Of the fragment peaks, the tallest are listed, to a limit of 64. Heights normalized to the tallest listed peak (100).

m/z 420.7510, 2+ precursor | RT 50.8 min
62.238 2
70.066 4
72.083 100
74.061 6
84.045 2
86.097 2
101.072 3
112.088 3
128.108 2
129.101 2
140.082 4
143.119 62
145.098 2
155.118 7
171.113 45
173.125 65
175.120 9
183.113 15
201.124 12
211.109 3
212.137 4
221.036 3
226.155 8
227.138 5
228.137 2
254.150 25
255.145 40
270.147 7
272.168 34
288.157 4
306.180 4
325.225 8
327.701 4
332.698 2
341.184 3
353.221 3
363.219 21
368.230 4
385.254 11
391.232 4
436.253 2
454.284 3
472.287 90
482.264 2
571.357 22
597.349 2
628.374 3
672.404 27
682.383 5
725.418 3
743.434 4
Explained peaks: 175.120 = y1 +R | 385.254 = y3 +PL | 228.137 = b2 +NI | 368.230 = y3-17 | 211.109 = b2-17 | 70.066 = immonium P | 72.083 = immonium V | 84.045 = immonium E-18 | 86.097 = immonium L/I | 112.088 = immonium R-17
Call: NIVEPLR
Confidence in the match: more likely than not, 65%

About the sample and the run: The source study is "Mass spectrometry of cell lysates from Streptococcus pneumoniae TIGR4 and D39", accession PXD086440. Organisms in this study: Streptococcus pneumoniae TIGR4 and Streptococcus pneumoniae D39. The protease used was trypsin. The spectra were recorded on Q Exactive HF.